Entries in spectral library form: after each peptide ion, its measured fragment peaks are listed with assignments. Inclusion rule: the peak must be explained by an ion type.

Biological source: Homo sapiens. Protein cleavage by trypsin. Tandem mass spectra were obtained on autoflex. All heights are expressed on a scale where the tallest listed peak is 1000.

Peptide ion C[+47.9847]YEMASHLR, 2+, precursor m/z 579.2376
  (233.092 : 50) [internal EM-CO]
  (261.088 : 19) [internal EM]
  (265.116 : 71) [internal YE-CO]
  (287.068 : 219) [a2]
  (288.201 : 63) [y2]
  (293.111 : 68) [internal YE]
  (296.134 : 38) [internal ASH]
  (315.062 : 116) [b2]
  (357.687 : 146) [y6++]
  (407.250 : 21) [y3-H2O]
  (413.204 : 293) [y7-H2O++]
  (416.112 : 73) [a3]
  (422.208 : 230) [y7++]
  (424.150 : 18) [internal YEM]
  (425.258 : 218) [y3]
  (427.173 : 21) [internal MASH]
  (444.105 : 322) [b3]
  (495.269 : 67) [y4-NH3]
  (503.740 : 264) [y8++]
  (512.290 : 498) [y4]
  (565.317 : 28) [y5-H2O]
  (566.306 : 43) [y5-NH3]
  (570.230 : 26) [p-H2O++]
  (575.145 : 66) [b4]
  (583.327 : 1000) [y5]
  (646.183 : 25) [b5]
  (697.346 : 31) [y6-NH3]
  (714.370 : 776) [y6]
  (825.398 : 65) [y7-H2O]
  (843.407 : 236) [y7]
  (870.278 : 29) [b7]
Confidence: fairly confident

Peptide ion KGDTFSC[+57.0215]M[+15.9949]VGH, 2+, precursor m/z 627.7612
  (284.121 : 103) [b3-NH3]
  (459.194 : 134) [y4]
  (555.236 : 95) [y5-CH4SO]
  (595.765 : 1000) [p-CH4SO++]
  (618.759 : 472) [p-H2O++]
  (619.245 : 211) [y5]
  (636.304 : 115) [b6]
  (706.259 : 209) [y6]
  (796.327 : 107) [b7]
  (853.335 : 283) [y7]
  (879.365 : 129) [b8-CH4SO]
  (954.376 : 127) [y8]
  (1014.433 : 103) [a9]
  (1042.420 : 194) [b9]
  (1069.415 : 116) [y9]
  (1099.453 : 303) [b10]
Confidence: confident

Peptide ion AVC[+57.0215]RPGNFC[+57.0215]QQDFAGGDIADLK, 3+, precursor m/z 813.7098
  (260.201 : 133) [y2]
  (487.251 : 161) [b4]
  (531.726 : 102) [b9++]
  (559.342 : 156) [y5]
  (659.803 : 214) [b11++]
  (680.330 : 137) [y13-H2O++]
  (717.294 : 181) [b12++]
  (731.387 : 175) [y7]
  (755.360 : 173) [b7]
  (788.412 : 1000) [y8]
  (790.838 : 191) [b13++]
  (817.844 : 137) [b14-NH3++]
  (859.449 : 765) [y9]
  (874.430 : 121) [a8]
  (902.418 : 291) [b8]
  (976.940 : 163) [y18++]
  (1054.982 : 127) [y19++]
  (1121.549 : 454) [y11]
  (1135.021 : 104) [y20++]
Confidence: confident